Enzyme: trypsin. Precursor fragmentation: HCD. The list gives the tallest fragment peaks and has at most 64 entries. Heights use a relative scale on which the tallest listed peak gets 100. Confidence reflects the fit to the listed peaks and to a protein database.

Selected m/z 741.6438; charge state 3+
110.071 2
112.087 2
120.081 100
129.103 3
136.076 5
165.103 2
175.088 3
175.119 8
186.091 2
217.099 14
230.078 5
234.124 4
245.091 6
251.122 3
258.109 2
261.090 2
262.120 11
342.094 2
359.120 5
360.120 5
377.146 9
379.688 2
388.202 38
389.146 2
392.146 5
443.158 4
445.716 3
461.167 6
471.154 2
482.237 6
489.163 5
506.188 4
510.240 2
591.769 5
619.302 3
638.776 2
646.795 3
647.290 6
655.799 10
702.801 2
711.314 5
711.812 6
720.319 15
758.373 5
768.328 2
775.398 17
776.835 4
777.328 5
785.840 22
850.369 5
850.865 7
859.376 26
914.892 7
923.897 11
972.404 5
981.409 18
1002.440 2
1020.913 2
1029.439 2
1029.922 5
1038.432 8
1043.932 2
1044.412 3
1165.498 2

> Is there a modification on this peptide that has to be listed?
No, there is none to report.

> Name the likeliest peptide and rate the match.
  FNDEFMEQYEDHRGYSR | 0.99

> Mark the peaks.
  110.071 Imm-H
  112.087 Imm-R-NH3
  120.081 Imm-F
  136.076 Imm-Y
  175.119 y1
  230.078 ND internal
  234.124 a2
  245.091 b2-NH3
  258.109 EQ internal
  261.090 ME internal
  262.120 b2
  359.120 NDE internal
  360.120 b3-NH3
  377.146 b3
  379.688 y6-NH3(2+)
  388.202 y6(2+)
  392.146 DEF internal
  445.716 y7(2+)
  482.237 y4
  489.163 b4-NH3
  506.188 b4
  510.240 y8(2+)
  591.769 y9(2+)
  646.795 y10-H2O(2+)
  647.290 y10-NH3(2+)
  655.799 y10(2+)
  711.314 y11-H2O(2+)
  711.812 y11-NH3(2+)
  720.319 y11(2+)
  758.373 y6-NH3
  775.398 y6
  776.835 y12-H2O(2+)
  777.328 y12-NH3(2+)
  785.840 y12(2+)
  850.369 y13-H2O(2+)
  850.865 y13-NH3(2+)
  859.376 y13(2+)
  914.892 y14-H2O(2+)
  923.897 y14(2+)
  1002.440 y8-NH3
  1029.922 y16-NH3(2+)
  1038.432 y16(2+)
  1165.498 y9-NH3

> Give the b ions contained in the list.
b2, b3 and b4.

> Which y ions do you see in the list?
y1, y4, y6, y7, y8, y9, y10, y11, y12, y13, y14 and y16.

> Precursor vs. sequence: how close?
The calculated m/z is 741.6447, so the error is -1.2 ppm.

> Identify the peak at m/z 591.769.
That's y9(2+) at m/z 591.769, in other words the last 9 residues (YEDHRGYSR), charge 2+.